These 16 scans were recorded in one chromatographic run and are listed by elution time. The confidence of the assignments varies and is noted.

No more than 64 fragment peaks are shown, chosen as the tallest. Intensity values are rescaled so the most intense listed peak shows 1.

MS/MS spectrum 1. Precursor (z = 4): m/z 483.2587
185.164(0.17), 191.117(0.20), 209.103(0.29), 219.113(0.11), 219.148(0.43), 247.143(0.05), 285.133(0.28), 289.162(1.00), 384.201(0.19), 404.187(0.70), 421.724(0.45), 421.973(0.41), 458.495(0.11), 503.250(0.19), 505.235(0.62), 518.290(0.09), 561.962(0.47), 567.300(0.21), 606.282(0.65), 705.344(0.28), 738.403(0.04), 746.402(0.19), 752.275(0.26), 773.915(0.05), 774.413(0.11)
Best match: VFHAGTALKDGKVTTN(deam)GGR
Estimated confidence: 0.99
Peak annotations: {"209.103": "int(HA)", "219.148": "a2", "247.143": "b2", "285.133": "int(FH)", "289.162": "y3", "384.201": "b3", "404.187": "y4", "421.724": "y17^4", "421.973": "y17^4 iso1", "503.250": "y10^2", "505.235": "y5", "561.962": "y17^3", "567.300": "y11^2", "606.282": "y6", "705.344": "y7", "773.915": "y16^2"}

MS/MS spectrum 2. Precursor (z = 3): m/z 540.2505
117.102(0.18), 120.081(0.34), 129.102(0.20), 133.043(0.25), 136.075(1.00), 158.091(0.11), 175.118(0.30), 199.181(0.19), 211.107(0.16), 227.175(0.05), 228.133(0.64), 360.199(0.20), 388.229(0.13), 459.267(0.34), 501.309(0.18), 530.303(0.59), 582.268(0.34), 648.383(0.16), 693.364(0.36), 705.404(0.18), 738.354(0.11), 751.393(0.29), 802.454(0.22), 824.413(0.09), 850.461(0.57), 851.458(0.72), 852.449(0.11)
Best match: NATGTDYAMYAVANR at M+1
Estimated confidence: 0.90
Peak annotations: {"136.075": "imm(Y)", "158.091": "a2", "175.118": "y1", "360.199": "y3", "459.267": "y4", "530.303": "y5", "693.364": "y6", "824.413": "y7"}

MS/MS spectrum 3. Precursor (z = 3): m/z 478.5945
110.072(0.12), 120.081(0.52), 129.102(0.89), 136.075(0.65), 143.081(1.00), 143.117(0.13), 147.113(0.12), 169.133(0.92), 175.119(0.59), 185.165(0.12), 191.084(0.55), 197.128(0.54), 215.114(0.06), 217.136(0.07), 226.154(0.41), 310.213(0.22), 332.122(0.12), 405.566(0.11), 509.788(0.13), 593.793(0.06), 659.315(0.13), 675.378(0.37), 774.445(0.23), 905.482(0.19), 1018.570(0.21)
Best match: SMPVLMVTAEAKR at M+1
Estimated confidence: 0.85
Runners-up: AM(ox)PVLMVTAEAKR at M+1 (prob. 0.05)
Peak annotations, assuming the first: {"175.119": "y1", "191.084": "a2", "310.213": "int(PVL)", "405.566": "y11^3", "509.788": "y9^2", "675.378": "y6", "774.445": "y7", "905.482": "y8", "1018.570": "y9"}

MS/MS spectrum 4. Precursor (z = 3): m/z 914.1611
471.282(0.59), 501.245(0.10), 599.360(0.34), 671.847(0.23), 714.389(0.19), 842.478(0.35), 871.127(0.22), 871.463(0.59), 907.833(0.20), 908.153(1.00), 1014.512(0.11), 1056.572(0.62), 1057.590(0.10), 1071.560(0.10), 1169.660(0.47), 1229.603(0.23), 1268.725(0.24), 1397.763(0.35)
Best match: RQTDELTGLTNIEVLDVKDRPAAGK at M+1
Estimated confidence: 0.90
Peak annotations: {"471.282": "y9^2", "501.245": "b4", "599.360": "y6", "671.847": "b12^2", "714.389": "y7", "842.478": "y8", "908.153": "p-NH3^3", "1014.512": "b9", "1056.572": "y10", "1169.660": "y11", "1229.603": "b11", "1268.725": "y12", "1397.763": "y13"}

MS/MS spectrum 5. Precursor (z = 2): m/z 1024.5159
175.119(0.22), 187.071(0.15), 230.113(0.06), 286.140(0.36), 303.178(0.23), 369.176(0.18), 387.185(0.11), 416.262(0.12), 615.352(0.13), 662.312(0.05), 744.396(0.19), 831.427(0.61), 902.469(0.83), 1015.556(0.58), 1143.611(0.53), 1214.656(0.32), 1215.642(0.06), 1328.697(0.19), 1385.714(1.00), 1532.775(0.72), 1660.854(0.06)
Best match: DAVTQFGNAQLASEQALQR at M+1
Estimated confidence: 0.99
Peak annotations: {"175.119": "y1", "187.071": "b2", "230.113": "int(TQ)", "286.140": "b3", "303.178": "y2", "369.176": "b4-H2O", "387.185": "b4", "416.262": "y3", "615.352": "y5", "662.312": "b6", "744.396": "y6", "831.427": "y7", "902.469": "y8", "1015.556": "y9", "1143.611": "y10", "1214.656": "y11", "1328.697": "y12", "1385.714": "y13", "1532.775": "y14", "1660.854": "y15"}

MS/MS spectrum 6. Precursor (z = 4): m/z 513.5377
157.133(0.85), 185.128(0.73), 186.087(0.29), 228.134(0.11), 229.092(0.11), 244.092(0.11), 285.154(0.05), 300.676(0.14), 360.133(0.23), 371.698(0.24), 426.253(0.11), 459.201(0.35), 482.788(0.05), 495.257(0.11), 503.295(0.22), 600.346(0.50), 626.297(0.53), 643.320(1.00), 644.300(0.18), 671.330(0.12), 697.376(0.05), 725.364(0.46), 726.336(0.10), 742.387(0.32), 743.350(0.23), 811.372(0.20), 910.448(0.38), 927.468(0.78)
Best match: MRHIISLLLENEPGALSR at M+2
Estimated confidence: 0.60
Peak annotations: {"300.676": "y6^2", "426.253": "b7^2", "482.788": "b8^2", "503.295": "y5", "600.346": "y6"}

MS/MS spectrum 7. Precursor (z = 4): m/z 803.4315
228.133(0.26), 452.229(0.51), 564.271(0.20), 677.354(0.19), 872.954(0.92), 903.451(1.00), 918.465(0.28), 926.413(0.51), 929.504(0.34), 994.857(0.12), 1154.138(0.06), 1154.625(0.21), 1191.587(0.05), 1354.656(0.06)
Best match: VQAGTVKDQLNAALKPHGLFFAPELSTSNR at M+1
Estimated confidence: 0.55
Peak annotations: {"228.133": "b2", "452.229": "y8^2", "564.271": "y5", "677.354": "y6", "903.451": "y8", "994.857": "y28^3", "1154.138": "b22^2", "1154.625": "b11"}

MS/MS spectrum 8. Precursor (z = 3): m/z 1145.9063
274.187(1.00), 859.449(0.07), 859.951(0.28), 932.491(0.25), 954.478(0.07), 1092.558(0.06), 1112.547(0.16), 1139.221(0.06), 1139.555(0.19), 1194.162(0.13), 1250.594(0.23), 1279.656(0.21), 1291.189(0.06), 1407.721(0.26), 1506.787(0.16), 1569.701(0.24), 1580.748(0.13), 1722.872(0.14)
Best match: LGSLDDEHAQAISMTPFIVQTEIQKQYDVR at M+3
Estimated confidence: 0.60
Peak annotations: {"274.187": "y2", "932.491": "y15^2", "1139.221": "p-NH3^3", "1139.555": "p-NH3^3 iso1", "1250.594": "b12", "1279.656": "y10", "1407.721": "y11", "1506.787": "y12", "1569.701": "b15"}

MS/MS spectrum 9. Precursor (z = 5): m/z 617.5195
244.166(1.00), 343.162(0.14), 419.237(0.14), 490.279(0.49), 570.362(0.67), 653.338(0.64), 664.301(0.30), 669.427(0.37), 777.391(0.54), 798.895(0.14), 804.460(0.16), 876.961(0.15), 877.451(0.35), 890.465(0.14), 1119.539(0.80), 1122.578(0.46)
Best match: NRTYELLNDIPGVSC(cam)VKPMGALYAFPR at M+2
Estimated confidence: 0.90
Peak annotations: {"343.162": "int(LND)", "419.237": "y3", "490.279": "y4", "653.338": "y5", "664.301": "b5", "777.391": "b6", "798.895": "y14^2", "876.961": "y16^2", "877.451": "y8-NH3", "890.465": "b7", "1119.539": "b9", "1122.578": "y10"}

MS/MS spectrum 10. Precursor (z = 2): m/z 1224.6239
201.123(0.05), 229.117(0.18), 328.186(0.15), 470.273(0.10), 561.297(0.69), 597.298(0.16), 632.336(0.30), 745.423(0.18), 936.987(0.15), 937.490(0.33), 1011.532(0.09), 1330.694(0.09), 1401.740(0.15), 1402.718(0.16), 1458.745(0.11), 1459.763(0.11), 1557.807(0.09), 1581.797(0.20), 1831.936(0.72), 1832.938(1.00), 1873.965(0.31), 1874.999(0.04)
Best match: GLSAGGTAPWFASNAAEILAPTTSR at M+2
Estimated confidence: 0.90
Peak annotations: {"201.123": "int(LS)", "561.297": "y5", "597.298": "b8-H2O", "632.336": "y6", "745.423": "y7", "1330.694": "y13", "1401.740": "y14", "1831.936": "y17", "1832.938": "y17 iso1"}

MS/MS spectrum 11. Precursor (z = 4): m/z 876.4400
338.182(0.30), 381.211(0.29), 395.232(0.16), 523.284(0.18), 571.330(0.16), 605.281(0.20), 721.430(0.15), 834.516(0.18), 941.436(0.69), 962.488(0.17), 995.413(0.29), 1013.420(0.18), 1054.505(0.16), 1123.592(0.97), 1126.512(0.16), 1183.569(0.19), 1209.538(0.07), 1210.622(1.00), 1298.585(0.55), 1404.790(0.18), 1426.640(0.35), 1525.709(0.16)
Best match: DSVHGPFDGTITIDEANNTITANGNLIQVIYAK at M+1
Estimated confidence: 0.25
Runners-up: DSVHGPFDGTITIDEANN(deam)TITANGNLIQVIYAK (prob. 0.15); DSVHGPFDGTITIDEAN(deam)NTITANGNLIQVIYAK (prob. 0.15); DSVHGPFDGTITIDEANNTITAN(deam)GNLIQVIYAK (prob. 0.05)
Peak annotations, assuming the first: {"381.211": "y3", "605.281": "b12-H2O^2", "721.430": "y6", "834.516": "y7", "995.413": "b10-H2O", "1013.420": "b10", "1126.512": "b11", "1183.569": "b23-H2O^2", "1209.538": "b12-H2O", "1404.790": "y13"}

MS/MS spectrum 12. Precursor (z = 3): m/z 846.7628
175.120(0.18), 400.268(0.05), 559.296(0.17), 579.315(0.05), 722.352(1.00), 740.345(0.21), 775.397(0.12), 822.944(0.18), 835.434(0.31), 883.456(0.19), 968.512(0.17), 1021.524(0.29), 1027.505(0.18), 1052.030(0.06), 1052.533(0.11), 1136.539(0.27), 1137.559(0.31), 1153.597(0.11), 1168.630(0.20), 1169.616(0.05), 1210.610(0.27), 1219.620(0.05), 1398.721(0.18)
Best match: ELVNGYVPEGEIVDWIYQQQR at M+3
Estimated confidence: 0.90
Peak annotations: {"175.120": "y1", "559.296": "y4", "722.352": "y5", "775.397": "b7", "835.434": "y6", "1021.524": "y7", "1136.539": "y8"}

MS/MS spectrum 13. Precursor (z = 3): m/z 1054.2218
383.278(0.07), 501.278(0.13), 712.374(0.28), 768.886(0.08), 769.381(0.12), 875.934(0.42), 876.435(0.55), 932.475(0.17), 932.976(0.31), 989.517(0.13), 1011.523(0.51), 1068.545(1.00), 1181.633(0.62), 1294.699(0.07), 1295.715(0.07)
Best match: RLIKNDFMAAFNDVDLILGPTTPNPAWK at M+3
Estimated confidence: 0.80
Runners-up: RLVKNDFMAAFNEVDIILGPTTPNPAWK at M+3 (prob. 0.10)
Peak annotations, assuming the first: {"383.278": "b3", "501.278": "y4", "712.374": "y6", "768.886": "b13^2", "769.381": "b13^2 iso1", "875.934": "b15^2", "876.435": "b15^2 iso1", "932.475": "b16^2", "932.976": "b16^2 iso1", "1011.523": "y9", "1068.545": "y10", "1181.633": "y11", "1294.699": "y12"}

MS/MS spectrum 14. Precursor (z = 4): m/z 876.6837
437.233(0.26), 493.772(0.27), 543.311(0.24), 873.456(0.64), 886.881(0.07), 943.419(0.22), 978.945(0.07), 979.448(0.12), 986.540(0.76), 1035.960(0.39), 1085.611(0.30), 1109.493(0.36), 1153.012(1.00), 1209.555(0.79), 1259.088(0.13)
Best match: LRPYGSAGALVLSFNALEQYYQDQGRDWER at M+1
Estimated confidence: 0.90
Peak annotations: {"437.233": "b9^2", "493.772": "b10^2", "543.311": "b11^2", "873.456": "b9", "886.881": "y13^2", "943.419": "y14^2", "978.945": "y15^2", "979.448": "y15^2 iso1", "986.540": "b10", "1035.960": "y16^2", "1085.611": "b11", "1109.493": "y17^2", "1153.012": "y18^2", "1209.555": "y19^2", "1259.088": "y20^2"}

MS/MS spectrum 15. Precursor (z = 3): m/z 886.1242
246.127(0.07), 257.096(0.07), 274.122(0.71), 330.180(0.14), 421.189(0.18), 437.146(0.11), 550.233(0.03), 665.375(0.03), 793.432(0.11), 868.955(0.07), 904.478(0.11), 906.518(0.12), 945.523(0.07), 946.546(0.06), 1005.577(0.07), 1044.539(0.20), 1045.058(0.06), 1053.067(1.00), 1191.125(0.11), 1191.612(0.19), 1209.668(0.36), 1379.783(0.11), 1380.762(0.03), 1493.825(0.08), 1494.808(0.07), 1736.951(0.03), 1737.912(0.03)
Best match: LC(cam)FEPSLAGWNGIGFVIQAYQKR at M+2
Estimated confidence: 0.99
Peak annotations: {"246.127": "a2", "274.122": "b2", "421.189": "b3", "437.146": "int(C(cam)FE)", "550.233": "b4", "665.375": "y5", "793.432": "y6", "868.955": "y15^2", "904.478": "y16^2", "906.518": "y7", "1005.577": "y8", "1044.539": "y19-NH3^2", "1053.067": "y19^2", "1191.125": "y21^2", "1209.668": "y10", "1379.783": "y12", "1493.825": "y13", "1736.951": "y15"}

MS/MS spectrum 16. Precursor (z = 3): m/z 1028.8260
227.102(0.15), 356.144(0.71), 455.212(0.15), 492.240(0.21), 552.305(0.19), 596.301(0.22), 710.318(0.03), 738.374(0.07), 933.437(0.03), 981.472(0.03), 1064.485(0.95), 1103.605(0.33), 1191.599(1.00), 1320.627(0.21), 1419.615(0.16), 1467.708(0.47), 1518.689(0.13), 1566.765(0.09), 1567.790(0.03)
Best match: HFYLSIDGMPEEVVFEPLNEFVGGGSSK
Estimated confidence: 0.85
Peak annotations: {"227.102": "int(PE)", "356.144": "int(PEE)", "455.212": "int(PEEV)", "492.240": "y6", "596.301": "y12^2", "710.318": "b12^2", "738.374": "y8", "933.437": "b8", "981.472": "y10", "1064.485": "b9", "1191.599": "y12", "1320.627": "y13", "1419.615": "b12", "1467.708": "y14", "1518.689": "b13", "1566.765": "y15"}

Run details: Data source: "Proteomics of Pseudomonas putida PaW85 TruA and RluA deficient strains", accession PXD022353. organism=Pseudomonas putida KT2440. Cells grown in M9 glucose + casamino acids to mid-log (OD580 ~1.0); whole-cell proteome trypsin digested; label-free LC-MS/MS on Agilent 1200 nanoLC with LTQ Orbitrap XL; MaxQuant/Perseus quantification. Sample details: strain: PaW85 (KT2440 isogenic); material: whole cells; genotype: wild type; medium: M9 glucose + casamino acids; time: mid-log phase. Digestion enzyme: trypsin. The experiment used LTQ Orbitrap XL as its mass spectrometer.